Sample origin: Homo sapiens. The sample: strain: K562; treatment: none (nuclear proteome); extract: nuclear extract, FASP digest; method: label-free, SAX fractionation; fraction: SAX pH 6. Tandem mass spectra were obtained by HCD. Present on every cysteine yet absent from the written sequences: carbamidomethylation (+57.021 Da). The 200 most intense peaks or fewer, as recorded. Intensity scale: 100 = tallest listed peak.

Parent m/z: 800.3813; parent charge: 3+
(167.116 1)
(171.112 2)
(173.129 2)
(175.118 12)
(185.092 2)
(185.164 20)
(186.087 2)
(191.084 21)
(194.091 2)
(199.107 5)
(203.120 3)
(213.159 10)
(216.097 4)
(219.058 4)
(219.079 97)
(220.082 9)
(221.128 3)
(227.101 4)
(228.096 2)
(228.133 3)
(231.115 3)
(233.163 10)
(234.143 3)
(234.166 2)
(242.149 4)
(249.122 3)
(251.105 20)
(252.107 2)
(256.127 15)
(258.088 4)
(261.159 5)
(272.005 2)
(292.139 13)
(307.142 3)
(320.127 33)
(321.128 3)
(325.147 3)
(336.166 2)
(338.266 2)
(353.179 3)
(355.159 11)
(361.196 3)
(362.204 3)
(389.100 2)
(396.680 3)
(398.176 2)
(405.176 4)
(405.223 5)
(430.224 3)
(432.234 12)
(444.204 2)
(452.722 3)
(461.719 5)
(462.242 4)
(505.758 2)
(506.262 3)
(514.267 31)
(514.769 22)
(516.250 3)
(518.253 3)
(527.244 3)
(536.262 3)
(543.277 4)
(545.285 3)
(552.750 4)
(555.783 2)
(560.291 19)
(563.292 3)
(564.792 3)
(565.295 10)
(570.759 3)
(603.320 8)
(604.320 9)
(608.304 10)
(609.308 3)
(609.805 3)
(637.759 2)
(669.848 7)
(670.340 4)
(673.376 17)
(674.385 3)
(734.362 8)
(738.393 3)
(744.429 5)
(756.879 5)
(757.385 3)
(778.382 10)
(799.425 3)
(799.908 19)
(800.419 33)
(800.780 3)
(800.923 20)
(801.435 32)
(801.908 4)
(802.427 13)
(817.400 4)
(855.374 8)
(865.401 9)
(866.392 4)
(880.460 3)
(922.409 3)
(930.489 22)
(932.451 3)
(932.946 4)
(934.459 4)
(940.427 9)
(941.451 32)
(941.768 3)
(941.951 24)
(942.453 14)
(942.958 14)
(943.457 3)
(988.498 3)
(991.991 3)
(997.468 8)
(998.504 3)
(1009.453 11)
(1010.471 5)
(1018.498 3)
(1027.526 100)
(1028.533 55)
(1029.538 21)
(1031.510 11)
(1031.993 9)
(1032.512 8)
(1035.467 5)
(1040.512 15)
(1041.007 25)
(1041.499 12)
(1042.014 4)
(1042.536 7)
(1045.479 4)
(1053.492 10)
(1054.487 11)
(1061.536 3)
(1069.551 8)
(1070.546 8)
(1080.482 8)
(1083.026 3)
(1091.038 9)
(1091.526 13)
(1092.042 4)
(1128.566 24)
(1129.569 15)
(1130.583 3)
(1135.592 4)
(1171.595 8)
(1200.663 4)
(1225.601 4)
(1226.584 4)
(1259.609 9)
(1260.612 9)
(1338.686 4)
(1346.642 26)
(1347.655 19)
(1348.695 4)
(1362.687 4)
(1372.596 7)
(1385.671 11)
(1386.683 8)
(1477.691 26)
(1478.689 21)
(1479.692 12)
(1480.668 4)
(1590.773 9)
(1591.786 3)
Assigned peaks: 175.118 -> y1, 361.196 -> y2, 432.234 -> y3, 560.291 -> y4, 673.376 -> y5, 930.489 -> y7, 1027.526 -> y8, 514.267 -> y8++, 1128.566 -> y9, 564.792 -> y9++, 1259.609 -> y10, 1346.642 -> y11, 1477.691 -> y12, 1590.773 -> y13, 941.451 -> y16++, 991.991 -> y17++, 1040.512 -> y18++, 1091.038 -> y19++, 219.079 -> b2, 320.127 -> b3, 405.176 -> b8++, 461.719 -> b9++, 1053.492 -> b10, 527.244 -> b10++, 570.759 -> b11++, 1372.596 -> b13, 505.758 -> y8-NH3++, 555.783 -> y9-H2O++, 932.451 -> y16-H2O++, 932.946 -> y16-NH3++, 1031.510 -> y18-H2O++, 1031.993 -> y18-NH3++, 256.127 -> b3-CH4SO, 353.179 -> b4-CH4SO, 608.304 -> b7-CH4SO, 452.722 -> b9-H2O++, 1035.467 -> b10-H2O, 855.374 -> b16-NH3++, 191.084 -> a2, 171.112 -> internal TP-CO, 199.107 -> internal TP, 227.101 -> internal PE, 242.149 -> internal QL, 292.139 -> internal PGH, 355.159 -> internal PEQ, 405.223 -> internal PGHI, 536.262 -> internal PGHIM, 603.320 -> internal PTPGHI, 220.082 -> b2 M+1, 321.128 -> b3 M+1, 506.262 -> y8-NH3++ M+1, 514.769 -> y8++ M+1, 609.308 -> b7-CH4SO M+1, 674.385 -> y5 M+1, 941.951 -> y16++ M+1, 942.453 -> y16++ M+2, 942.958 -> y16++ M+3, 1028.533 -> y8 M+1, 1029.538 -> y8 M+2, 1041.007 -> y18++ M+1, 1054.487 -> b10 M+1, 1129.569 -> y9 M+1, 1260.612 -> y10 M+1, 1347.655 -> y11 M+1, 1478.689 -> y12 M+1, 1479.692 -> y12 M+2, 1591.786 -> y13 M+1
Interpretation: M(+15.99)ATPTPGHIMSMTPEQLQAWR, 99%
Molecular formula: C103H163N29O31S3
Theoretical neutral mass: 2398.1232 Da
Intensity explained: 63%
Bonds covered: 16 of 20
Protein's organism: Homo sapiens
Order not fixed by the main ion series: M1-A2, P6-H8, E15-Q16